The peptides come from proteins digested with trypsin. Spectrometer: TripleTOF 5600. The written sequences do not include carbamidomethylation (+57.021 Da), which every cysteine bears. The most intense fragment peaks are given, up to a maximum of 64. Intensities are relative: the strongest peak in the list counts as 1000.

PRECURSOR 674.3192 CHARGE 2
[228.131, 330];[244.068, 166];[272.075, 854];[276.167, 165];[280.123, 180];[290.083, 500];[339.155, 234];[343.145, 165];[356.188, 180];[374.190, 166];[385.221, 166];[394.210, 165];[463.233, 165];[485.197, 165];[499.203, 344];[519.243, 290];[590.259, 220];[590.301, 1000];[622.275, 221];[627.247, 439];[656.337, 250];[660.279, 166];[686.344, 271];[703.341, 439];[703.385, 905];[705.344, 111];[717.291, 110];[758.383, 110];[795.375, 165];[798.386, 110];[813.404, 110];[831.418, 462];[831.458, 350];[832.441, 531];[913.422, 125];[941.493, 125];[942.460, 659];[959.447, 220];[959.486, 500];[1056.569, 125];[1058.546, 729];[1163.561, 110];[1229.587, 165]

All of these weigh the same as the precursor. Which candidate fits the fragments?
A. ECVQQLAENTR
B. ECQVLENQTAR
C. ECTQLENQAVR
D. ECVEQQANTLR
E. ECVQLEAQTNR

Answer: A
Looking at matched b and y ions, we get 8 for A, 3 for B, 2 for C, 3 for D and 4 for E.

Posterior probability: 99%
Peaks accounted for: 272.075 b(2)-H2O, 276.167 y(2), 290.083 b(2), 499.203 b(4)-H2O, 519.243 y(4), 590.301 y(5), 627.247 b(5)-H2O, 686.344 y(6)-NH3, 703.385 y(6), 831.418 y(7), 941.493 y(8)-H2O, 942.460 y(8)-NH3, 959.486 y(8), 1058.546 y(9)